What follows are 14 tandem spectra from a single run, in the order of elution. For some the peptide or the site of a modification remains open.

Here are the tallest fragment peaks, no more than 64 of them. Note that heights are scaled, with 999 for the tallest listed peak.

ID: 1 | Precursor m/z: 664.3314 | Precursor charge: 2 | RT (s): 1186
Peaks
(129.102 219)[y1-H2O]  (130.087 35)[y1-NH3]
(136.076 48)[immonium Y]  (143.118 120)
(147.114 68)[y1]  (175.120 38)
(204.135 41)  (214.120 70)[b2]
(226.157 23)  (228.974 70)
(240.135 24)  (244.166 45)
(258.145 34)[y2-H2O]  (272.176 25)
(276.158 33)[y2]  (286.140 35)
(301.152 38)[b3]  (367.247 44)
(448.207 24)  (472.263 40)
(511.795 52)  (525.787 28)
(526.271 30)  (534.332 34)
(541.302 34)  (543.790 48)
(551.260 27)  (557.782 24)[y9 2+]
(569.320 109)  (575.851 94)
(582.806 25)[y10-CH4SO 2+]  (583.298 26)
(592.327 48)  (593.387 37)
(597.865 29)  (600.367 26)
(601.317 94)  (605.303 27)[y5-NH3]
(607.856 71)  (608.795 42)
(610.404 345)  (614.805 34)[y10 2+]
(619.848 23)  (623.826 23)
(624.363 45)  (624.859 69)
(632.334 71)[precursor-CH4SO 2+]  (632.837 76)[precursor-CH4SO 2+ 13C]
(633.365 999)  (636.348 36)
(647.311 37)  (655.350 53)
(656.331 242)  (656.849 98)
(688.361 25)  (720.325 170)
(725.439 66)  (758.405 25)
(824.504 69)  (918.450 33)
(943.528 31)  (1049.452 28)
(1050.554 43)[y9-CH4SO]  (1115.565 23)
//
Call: VNSYLEK(me)M(ox)GEK
ID confidence: 0.35
Runners-up: VNSYLE(me)KM(ox)GEK (0.05); anything else (0.60)
Same sequence; the site is what is uncertain.

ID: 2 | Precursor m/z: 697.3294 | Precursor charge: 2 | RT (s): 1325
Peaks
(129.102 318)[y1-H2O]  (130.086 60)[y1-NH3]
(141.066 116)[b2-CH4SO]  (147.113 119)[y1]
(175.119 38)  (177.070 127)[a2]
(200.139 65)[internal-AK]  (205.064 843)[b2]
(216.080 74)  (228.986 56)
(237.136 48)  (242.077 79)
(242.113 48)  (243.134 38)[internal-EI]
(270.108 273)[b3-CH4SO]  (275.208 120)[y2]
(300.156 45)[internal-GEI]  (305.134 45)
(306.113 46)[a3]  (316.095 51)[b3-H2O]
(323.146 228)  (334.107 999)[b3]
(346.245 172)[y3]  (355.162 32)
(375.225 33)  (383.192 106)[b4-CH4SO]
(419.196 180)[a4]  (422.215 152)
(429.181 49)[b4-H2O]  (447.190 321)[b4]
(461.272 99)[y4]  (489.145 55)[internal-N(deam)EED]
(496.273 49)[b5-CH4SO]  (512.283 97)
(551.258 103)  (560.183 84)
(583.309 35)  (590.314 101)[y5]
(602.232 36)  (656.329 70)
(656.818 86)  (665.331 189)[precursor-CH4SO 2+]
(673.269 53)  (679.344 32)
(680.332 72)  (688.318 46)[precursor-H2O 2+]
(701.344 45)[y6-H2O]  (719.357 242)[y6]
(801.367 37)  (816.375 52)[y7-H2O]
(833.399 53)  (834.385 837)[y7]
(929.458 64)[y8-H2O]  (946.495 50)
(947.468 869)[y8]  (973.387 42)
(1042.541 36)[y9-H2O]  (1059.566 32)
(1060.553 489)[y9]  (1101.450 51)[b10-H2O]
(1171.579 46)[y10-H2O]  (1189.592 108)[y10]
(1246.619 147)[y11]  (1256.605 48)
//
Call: M(ox)GEIIN(deam)EEDAKK
ID confidence: 0.99
Chemical formula: C57H96N14O24S | Calculated monoisotopic mass: 1392.6443 Da | Share of listed intensity explained: 81% | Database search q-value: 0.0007

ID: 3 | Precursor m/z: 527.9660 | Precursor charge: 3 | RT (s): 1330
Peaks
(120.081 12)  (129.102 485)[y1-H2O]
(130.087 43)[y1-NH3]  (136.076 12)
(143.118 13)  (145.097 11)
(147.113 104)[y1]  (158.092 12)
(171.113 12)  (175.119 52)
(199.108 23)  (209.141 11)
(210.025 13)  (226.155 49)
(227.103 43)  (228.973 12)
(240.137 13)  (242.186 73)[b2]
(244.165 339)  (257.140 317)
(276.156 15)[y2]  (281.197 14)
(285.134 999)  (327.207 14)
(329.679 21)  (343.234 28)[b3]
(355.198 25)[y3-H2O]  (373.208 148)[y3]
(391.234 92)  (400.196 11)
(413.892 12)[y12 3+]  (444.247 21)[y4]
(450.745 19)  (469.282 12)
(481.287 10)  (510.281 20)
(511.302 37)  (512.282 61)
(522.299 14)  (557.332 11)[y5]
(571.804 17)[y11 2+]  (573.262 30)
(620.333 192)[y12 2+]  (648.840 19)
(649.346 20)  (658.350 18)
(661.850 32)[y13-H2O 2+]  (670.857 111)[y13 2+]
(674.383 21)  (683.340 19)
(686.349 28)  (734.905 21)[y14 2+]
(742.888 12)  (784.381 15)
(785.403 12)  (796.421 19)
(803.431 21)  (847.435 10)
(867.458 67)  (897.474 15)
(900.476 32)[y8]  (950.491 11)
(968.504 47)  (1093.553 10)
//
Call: IKTPGGKEAE(me)LAPEK
ID confidence: 0.40
Runners-up: IKTPGGKE(me)AELAPEK (0.35); IKTPGGK(me)EAELAPEK (0.15)
Same sequence; the site is what is uncertain.

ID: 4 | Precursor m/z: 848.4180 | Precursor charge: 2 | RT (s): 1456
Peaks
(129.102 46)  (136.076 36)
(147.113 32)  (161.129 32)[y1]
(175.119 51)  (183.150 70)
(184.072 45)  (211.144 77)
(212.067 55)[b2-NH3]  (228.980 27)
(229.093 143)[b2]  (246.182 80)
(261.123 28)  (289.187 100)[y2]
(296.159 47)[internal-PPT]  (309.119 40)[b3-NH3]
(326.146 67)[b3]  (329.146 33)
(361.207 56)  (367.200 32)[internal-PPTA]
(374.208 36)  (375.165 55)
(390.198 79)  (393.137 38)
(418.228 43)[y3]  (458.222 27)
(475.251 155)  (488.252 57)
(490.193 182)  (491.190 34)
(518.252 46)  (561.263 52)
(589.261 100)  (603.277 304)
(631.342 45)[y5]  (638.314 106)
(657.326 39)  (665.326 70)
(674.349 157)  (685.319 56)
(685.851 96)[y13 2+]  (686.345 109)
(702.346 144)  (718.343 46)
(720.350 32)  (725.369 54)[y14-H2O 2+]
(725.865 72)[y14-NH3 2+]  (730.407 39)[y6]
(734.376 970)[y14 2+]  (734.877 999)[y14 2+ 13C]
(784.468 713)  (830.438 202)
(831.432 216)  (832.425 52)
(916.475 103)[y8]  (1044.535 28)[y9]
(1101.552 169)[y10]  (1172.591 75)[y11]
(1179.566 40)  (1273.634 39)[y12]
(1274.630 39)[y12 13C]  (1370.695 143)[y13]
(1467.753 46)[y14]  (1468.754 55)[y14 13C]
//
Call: NNPPTAGQGEVNVEQK(me)
ID confidence: 0.40
Runners-up: NNPPTAGQGEVNVE(me)QK (0.30); anything else (0.30)
Same sequence; the site is what is uncertain.

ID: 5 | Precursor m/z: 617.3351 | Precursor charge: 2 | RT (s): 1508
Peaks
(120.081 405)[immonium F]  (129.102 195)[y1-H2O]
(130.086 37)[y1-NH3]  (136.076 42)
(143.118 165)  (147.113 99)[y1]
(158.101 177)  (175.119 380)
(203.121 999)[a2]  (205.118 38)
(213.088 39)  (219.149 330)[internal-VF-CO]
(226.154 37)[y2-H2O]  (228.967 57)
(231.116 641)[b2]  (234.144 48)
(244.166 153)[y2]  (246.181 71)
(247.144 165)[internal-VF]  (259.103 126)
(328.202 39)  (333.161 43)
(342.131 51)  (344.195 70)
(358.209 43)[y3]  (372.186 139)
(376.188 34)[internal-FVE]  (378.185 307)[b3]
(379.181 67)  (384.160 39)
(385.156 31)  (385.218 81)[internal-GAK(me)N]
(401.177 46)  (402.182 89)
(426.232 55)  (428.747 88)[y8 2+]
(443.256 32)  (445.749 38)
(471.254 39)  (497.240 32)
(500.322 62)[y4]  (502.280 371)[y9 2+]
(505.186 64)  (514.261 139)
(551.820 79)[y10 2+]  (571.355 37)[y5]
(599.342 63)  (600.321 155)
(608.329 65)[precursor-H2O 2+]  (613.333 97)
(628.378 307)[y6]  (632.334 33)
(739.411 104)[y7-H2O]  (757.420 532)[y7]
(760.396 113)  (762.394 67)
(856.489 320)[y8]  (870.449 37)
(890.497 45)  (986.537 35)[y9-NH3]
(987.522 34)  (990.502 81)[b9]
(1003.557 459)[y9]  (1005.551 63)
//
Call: MVFVEGAK(me)NPK
ID confidence: 0.90
Chemical formula: C56H92N14O15S | Calculated monoisotopic mass: 1232.6587 Da | Share of listed intensity explained: 68% | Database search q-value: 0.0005

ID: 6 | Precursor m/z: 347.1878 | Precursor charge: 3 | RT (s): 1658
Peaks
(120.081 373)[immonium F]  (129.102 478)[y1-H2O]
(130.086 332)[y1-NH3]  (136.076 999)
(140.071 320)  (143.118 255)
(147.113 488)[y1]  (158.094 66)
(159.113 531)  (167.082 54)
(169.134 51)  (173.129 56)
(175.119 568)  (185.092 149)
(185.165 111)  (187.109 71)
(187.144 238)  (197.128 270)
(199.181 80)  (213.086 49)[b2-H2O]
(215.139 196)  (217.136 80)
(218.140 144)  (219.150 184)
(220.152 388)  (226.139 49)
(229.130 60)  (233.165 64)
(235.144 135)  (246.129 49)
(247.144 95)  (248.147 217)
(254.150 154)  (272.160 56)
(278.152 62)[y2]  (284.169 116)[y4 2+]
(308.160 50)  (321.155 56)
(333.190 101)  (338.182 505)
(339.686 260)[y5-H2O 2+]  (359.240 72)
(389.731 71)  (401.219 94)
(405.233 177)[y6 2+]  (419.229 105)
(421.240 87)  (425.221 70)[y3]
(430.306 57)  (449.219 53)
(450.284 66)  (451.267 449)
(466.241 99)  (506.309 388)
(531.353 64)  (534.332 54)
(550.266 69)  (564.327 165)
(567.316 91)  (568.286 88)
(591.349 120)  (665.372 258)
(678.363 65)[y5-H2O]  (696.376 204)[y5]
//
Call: ETIEK(me)FMK
ID confidence: 0.85
Runners-up: anything else (0.15)
Chemical formula: C47H78N10O14S | Calculated monoisotopic mass: 1038.5420 Da | Share of listed intensity explained: 23% | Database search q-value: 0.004

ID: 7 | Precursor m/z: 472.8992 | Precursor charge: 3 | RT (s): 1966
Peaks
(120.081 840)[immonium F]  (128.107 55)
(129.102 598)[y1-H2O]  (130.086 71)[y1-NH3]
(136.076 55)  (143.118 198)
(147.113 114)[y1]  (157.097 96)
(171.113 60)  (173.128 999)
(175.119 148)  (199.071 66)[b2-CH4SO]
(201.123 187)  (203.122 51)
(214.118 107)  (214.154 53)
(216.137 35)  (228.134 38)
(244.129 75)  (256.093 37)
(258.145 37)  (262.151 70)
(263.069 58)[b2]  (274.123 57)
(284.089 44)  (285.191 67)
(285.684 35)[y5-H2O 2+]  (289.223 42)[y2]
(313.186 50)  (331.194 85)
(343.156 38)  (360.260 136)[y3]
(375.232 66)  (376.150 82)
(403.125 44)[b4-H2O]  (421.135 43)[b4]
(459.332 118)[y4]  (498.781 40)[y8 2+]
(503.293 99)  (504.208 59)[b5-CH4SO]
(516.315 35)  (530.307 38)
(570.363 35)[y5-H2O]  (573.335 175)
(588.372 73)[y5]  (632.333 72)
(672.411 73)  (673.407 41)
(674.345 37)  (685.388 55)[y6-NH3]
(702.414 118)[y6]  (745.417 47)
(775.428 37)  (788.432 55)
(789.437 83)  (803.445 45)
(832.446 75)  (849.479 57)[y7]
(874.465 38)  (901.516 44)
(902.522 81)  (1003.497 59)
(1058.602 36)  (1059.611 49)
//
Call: M(ox)DSAFFNEVAK(me)K
ID confidence: 0.90
Chemical formula: C63H97N15O20S | Calculated monoisotopic mass: 1415.6755 Da | Share of listed intensity explained: 39% | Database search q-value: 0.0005

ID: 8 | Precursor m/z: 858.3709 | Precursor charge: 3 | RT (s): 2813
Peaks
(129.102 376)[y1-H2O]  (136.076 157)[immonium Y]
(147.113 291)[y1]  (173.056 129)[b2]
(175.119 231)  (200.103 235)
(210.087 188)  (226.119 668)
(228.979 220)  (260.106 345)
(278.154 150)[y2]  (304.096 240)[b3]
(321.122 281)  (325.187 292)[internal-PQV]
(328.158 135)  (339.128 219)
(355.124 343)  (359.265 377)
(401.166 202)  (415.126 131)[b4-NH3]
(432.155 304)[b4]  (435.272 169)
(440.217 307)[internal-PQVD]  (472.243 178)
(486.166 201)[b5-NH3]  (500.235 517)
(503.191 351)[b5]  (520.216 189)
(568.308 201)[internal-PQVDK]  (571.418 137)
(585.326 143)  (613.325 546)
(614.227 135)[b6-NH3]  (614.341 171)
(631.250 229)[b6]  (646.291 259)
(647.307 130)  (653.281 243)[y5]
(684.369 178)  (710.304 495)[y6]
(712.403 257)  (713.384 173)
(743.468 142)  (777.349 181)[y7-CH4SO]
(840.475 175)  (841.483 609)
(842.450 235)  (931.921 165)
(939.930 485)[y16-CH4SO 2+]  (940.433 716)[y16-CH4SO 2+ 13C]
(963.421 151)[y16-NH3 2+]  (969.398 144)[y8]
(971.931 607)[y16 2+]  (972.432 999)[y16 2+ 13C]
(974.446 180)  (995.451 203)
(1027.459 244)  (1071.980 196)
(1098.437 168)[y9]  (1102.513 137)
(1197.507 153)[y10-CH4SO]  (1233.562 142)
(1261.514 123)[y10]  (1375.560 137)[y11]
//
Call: N(deam)GMQAQPQVDKNYEQMGPMM(ox)MK
ID confidence: 0.50
Runners-up: N(deam)GMQAQPQVDKNYEQMGPM(ox)MMK (0.45)
Same sequence; the site is what is uncertain.

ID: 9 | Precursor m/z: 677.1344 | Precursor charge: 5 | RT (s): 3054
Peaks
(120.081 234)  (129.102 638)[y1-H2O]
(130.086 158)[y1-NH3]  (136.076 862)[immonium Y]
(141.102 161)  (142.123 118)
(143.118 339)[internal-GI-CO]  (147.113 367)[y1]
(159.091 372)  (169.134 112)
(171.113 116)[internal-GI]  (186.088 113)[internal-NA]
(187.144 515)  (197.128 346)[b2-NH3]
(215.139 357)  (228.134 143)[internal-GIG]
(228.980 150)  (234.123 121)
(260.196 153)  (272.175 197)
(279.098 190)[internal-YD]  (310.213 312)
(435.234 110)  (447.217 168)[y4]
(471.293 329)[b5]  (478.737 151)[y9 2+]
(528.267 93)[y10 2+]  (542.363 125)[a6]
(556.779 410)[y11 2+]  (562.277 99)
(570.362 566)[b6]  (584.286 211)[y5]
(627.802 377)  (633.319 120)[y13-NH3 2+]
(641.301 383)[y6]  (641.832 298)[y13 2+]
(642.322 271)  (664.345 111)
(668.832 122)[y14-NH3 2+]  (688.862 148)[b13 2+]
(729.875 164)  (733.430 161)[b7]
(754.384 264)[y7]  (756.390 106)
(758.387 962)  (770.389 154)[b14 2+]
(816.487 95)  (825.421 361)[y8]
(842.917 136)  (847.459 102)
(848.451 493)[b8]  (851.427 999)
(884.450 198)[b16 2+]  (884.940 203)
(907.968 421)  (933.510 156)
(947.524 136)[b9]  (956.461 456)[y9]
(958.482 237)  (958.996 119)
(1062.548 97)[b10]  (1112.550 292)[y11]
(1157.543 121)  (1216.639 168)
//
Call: AK(me)GSLVYDVDGKEYIDM(ox)NAGIGVMALGHGNEK
ID confidence: 0.85
Runners-up: anything else (0.15)
Chemical formula: C146H233N39O49S2 | Calculated monoisotopic mass: 3380.6381 Da | Share of listed intensity explained: 54% | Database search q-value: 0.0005

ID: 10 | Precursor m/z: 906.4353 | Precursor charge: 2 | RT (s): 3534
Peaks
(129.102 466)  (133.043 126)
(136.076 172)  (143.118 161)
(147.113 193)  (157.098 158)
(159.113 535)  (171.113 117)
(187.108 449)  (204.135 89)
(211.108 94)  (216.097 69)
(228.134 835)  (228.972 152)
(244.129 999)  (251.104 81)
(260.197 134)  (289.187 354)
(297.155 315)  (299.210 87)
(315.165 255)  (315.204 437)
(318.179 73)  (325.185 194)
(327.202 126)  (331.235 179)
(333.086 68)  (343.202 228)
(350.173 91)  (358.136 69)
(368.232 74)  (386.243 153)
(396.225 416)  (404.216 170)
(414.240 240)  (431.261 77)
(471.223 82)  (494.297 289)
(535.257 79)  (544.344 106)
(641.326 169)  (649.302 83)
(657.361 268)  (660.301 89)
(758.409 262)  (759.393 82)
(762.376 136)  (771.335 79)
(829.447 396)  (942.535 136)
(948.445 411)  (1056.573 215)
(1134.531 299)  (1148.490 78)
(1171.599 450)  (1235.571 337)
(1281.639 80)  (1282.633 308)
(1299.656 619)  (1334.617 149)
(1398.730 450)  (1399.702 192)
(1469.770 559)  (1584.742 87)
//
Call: no peptide assigned

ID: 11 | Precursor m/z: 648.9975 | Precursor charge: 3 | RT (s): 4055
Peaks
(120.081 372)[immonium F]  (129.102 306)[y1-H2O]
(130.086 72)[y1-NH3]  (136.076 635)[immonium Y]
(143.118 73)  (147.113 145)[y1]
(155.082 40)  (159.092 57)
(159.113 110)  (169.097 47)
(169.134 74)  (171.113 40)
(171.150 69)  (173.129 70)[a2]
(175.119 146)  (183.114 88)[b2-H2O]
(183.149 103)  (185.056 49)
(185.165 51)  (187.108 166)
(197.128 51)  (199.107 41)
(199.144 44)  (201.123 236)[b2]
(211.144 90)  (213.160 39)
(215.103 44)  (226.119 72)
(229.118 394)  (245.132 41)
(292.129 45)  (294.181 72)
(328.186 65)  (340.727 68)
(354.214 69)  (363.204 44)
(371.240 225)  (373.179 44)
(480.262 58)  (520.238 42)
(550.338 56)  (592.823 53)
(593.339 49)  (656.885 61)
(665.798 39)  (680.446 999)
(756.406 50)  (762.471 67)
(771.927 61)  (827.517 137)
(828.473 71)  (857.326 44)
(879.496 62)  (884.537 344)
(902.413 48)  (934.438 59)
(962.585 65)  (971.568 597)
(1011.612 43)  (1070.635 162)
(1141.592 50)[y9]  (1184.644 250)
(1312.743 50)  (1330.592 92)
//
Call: LSDPLFMANYFK(me)EDIK
ID confidence: 0.20
Runners-up: LSDPLFMANYFKED(me)IK (0.10); LSDPLFMANYFKE(me)DIK (0.05); anything else (0.65)
Same sequence; the site is what is uncertain.

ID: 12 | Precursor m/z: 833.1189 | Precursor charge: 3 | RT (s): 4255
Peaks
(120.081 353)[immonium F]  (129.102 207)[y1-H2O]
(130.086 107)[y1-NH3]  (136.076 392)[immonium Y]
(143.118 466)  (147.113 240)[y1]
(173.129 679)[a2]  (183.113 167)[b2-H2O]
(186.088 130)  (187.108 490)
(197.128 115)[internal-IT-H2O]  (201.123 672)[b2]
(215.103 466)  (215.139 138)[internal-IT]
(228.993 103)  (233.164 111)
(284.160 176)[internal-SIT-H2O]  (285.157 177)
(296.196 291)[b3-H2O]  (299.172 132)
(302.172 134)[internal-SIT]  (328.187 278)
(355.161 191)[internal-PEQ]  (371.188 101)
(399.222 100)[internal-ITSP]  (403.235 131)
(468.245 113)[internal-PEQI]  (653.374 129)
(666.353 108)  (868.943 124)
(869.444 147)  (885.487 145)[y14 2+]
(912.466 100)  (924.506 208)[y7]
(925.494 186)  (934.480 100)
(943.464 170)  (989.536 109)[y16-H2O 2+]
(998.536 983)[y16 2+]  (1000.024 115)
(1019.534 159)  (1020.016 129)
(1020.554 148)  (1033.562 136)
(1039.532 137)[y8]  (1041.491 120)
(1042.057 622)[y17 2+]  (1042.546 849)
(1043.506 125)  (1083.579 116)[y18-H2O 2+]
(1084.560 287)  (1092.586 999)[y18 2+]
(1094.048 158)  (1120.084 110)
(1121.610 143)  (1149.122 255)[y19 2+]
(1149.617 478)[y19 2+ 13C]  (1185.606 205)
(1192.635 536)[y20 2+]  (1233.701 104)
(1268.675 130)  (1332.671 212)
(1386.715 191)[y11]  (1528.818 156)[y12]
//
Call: ISITSPEQIK(me)SFLDEETK(me)YLK
ID confidence: 0.55
Runners-up: ISITSPEQIK(me)SFLDEE(me)TKYLK (0.15); ISITSPEQIK(me)SFLDE(me)ETKYLK (0.15)
Same sequence; the site is what is uncertain.

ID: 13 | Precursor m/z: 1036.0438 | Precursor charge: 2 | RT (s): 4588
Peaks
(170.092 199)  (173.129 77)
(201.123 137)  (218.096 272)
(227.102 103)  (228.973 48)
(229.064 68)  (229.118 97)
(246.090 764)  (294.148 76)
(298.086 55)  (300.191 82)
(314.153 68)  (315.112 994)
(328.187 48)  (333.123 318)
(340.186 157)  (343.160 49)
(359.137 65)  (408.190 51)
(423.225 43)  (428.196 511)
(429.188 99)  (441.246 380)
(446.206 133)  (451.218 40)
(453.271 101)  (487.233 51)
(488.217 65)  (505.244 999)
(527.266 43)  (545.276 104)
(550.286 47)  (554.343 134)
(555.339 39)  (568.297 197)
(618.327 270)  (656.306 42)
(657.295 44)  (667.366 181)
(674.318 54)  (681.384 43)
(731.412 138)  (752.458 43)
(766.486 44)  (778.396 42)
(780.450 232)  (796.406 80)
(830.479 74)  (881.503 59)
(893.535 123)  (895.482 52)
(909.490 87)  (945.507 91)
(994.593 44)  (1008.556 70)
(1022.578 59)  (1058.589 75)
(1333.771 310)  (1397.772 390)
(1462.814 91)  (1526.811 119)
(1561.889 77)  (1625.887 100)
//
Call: unknown

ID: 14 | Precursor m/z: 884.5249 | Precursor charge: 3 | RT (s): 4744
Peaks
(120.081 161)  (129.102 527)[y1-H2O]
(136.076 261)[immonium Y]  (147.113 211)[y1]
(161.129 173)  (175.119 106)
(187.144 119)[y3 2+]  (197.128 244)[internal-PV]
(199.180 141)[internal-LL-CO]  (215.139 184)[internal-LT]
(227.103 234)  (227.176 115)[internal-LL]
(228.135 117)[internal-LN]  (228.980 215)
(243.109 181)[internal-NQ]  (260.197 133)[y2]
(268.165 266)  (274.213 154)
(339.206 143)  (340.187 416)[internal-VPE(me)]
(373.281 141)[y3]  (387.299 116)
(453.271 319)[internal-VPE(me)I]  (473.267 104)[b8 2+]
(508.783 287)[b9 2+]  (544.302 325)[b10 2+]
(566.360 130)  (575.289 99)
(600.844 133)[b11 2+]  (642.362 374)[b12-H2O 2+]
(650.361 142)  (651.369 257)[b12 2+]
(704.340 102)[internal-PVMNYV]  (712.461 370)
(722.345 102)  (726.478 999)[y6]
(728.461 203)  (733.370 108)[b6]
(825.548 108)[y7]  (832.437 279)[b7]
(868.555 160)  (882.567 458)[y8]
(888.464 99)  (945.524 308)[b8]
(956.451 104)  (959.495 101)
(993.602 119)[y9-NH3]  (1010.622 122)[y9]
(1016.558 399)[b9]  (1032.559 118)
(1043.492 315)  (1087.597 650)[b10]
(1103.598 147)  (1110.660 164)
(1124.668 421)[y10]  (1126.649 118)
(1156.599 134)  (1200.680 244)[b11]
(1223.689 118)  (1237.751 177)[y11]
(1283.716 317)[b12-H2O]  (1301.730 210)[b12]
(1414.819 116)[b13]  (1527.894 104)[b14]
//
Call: KPVMNYVLAALTLLNQGVPE(me)IIIK
ID confidence: 0.75
Runners-up: KPVMNYVLAALTLLNQGVPEIIIK(me) (0.10); anything else (0.15)
Same sequence; the site is what is uncertain.

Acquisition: Proteins were subjected to digestion with trypsin. Fragmentation: HCD; instrument: Orbitrap Exploris 480.